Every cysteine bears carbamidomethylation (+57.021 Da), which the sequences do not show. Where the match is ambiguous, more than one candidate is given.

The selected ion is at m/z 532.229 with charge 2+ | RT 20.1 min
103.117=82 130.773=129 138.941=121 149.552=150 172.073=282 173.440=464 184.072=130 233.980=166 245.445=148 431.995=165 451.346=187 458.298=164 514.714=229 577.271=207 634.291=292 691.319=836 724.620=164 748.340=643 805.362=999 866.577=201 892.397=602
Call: GGGSGGGGGGGSSGR
Confidence: 0.90
Backbone bonds with an ion: 6 of 14
Specificity: one end was not made by the enzyme
Annotation:
y11: 805.362
y9: 691.319
y10: 748.340
y12: 892.397
y8: 634.291
b3: 172.073
y7: 577.271

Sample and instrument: Species: Homo sapiens. Recorded for this sample: strain: Huh7.5; material: hepatoma cells; treatment: transfected with eYFP-ATZ; extract: GFP-Trap pull-down of eYFP-ATZ. Proteolysis: trypsin. Ion dissociation was performed by HCD.